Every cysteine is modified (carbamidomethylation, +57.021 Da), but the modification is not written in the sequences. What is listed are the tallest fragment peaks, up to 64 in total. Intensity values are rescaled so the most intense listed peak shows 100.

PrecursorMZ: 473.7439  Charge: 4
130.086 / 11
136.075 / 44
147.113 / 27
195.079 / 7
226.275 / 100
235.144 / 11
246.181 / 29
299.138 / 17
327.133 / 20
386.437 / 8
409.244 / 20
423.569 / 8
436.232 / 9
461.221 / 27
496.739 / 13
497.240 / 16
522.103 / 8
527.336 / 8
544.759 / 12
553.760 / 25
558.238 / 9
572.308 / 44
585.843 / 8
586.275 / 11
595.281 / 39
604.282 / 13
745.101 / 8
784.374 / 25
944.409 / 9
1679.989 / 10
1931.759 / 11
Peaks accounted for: 130.09 [y1-NH3], 136.08 [Imm-Y], 147.11 [y1], 246.18 [y2], 299.14 [int YY-CO], 327.13 [int YY], 409.24 [y3], 436.23 [b4-H2O], 461.22 [b8++], 496.74 [b9++], 544.76 [b10-H2O++], 553.76 [b10++], 572.31 [y4], 595.28 [b11-H2O++], 604.28 [b11++], 784.37 [b7]
Peptide: ERPACAVHANTLYYVK [0.99]
Mass error: +2.9 ppm | Protein: Coatomer subunit alpha (CHLRE_13g565850v5, A0A2K3CZA0) | Organism: Chlamydomonas reinhardtii | Observed mass: 1890.946 Da | Residues whose order the peaks leave open: E1-V7

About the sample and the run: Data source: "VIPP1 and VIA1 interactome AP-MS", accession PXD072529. Species listed for the study: Synechocystis sp. PCC 6803 and Chlamydomonas reinhardtii. The study identifies interaction partners of the chloroplast protein VIA1 and the thylakoid remodelling factor VIPP1, using FLAG and anti-VIPP1 co-immunoprecipitation with mass spectrometry in Chlamydomonas reinhardtii under standard and high light, in wild type and via1 backgrounds, with bead-only or untagged controls. A FLAG IP of a tagged VIA1 ortholog in Synechocystis sp. PCC 6803 tests conservation. Experimental condition: extract: co-immunoprecipitation eluate, in-gel trypsin digest. Cleavage enzyme: trypsin. Fragmentation: HCD.